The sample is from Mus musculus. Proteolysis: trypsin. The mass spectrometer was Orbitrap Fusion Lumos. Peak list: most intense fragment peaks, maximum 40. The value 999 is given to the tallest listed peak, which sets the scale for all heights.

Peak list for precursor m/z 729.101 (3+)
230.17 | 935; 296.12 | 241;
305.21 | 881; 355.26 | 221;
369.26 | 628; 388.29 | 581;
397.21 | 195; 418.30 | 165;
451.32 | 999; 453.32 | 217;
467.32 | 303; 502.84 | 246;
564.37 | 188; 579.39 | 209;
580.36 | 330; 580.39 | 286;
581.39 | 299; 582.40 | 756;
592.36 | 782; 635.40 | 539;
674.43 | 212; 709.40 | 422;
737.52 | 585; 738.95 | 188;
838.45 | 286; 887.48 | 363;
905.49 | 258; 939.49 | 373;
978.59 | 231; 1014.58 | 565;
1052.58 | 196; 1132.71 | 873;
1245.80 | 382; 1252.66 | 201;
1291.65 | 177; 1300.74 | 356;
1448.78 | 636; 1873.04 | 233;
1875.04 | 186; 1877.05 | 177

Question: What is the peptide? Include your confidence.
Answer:
1. [TMTpro]-K[TMTpro]PVAELTEEEK[TMTpro] - high

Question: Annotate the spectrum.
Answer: 305.21 tag ion; 369.26 b1^2; 397.21 internal PVAE; 451.32 y1; 467.32 b3^2; 502.84 b4^2; 580.36 y2; 674.43 b7^2; 709.40 y3; 737.52 b1; 738.95 b8^2; 838.45 y4; 939.49 y5; 1052.58 y6; 1252.66 y8; 1448.78 y10

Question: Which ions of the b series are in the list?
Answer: b1, b3, b4, b7 and b8.

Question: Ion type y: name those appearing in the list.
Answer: y1, y2, y3, y4, y5, y6, y8 and y10.